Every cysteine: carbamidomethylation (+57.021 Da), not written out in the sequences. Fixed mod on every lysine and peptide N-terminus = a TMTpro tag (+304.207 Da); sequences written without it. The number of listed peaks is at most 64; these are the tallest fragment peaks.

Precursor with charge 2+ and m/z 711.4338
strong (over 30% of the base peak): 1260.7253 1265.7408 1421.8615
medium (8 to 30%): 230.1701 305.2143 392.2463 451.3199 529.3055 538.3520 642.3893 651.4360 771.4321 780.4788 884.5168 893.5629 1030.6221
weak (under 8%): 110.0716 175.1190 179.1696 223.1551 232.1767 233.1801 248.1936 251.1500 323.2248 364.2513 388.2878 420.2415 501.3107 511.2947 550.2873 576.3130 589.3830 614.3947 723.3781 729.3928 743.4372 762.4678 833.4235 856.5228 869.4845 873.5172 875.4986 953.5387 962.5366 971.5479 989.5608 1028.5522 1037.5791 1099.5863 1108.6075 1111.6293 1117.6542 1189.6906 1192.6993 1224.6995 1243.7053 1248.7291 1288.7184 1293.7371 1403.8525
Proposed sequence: SHLELSK
Confidence in the match: 0.99
Elemental formula: C51[13C]14H110N12[15N]4O18
Monoisotopic mass: 1420.8535 Da
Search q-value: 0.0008
Neutral mass: 1420.853 Da
Order taken from the database: none
Ion assignments: 451.32 = y1, 538.35 = y2, 651.44 = y3, 780.48 = y4, 893.56 = y5, 1030.62 = y6, 392.25 = b1, 529.31 = b2, 642.39 = b3, 771.43 = b4, 884.52 = b5, 971.55 = b6, 762.47 = y4-H2O, 511.29 = b2-H2O, 953.54 = b6-H2O, 364.25 = a1, 501.31 = a2, 614.39 = a3, 743.44 = a4, 856.52 = a5, 1421.86 = parent, 110.07 = imm(H), 305.21 = cleaved tag

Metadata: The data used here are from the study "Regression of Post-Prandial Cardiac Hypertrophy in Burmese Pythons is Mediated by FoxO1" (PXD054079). The sample was sourced from Python bivittatus. Recorded for this sample: material: heart ventricle tissue; mixed: pooled feeding timepoints (TMT multiplex). Digestion was done with trypsin. Instrument of acquisition: Q Exactive HF-X. Note that fragments of known charge are reported as if singly charged.